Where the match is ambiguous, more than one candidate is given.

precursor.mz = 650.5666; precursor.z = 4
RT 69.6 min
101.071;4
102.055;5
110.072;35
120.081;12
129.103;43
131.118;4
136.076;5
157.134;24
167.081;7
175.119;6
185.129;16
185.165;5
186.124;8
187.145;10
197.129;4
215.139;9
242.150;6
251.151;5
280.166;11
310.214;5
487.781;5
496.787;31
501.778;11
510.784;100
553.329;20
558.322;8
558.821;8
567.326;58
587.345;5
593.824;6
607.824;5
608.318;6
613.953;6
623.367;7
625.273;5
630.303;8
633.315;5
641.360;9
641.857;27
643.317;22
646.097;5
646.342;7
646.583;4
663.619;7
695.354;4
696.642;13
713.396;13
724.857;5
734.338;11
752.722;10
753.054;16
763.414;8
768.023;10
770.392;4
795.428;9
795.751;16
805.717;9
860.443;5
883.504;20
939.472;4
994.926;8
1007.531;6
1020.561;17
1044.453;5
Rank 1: AILTLVN(deam)NDDRDSYN(deam)LHPGDAQR (confidence 0.25); or AILTLVN(deam)N(deam)DDRDSYNLHPGDAQR (confidence 0.25); or AILTLVNN(deam)DDRDSYN(deam)LHPGDAQR (confidence 0.20); or another sequence or form (confidence 0.30)
Localization is not certain.
Precursor neutral mass: 2598.237 Da
Peak assignments for the leading candidate: 175.12 is y(1) +R; 643.32 is y(6); 625.27 is y(16)^3+; 994.93 is y(17)^2+ +N(deam); 663.62 is y(17)^3+; 1044.45 is y(18)^2+ +V; 696.64 is y(18)^3+; 734.34 is y(19)^3+ +L; 768.02 is y(20)^3+ +T; 805.72 is y(21)^3+ +L; 185.13 is b(2) +AI; 157.13 is a(2); 101.07 is imm(Q); 110.07 is imm(H); 136.08 is imm(Y)

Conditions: The proteins underwent trypsin digestion. Instrument: Orbitrap Exploris 480 (fragmentation by HCD).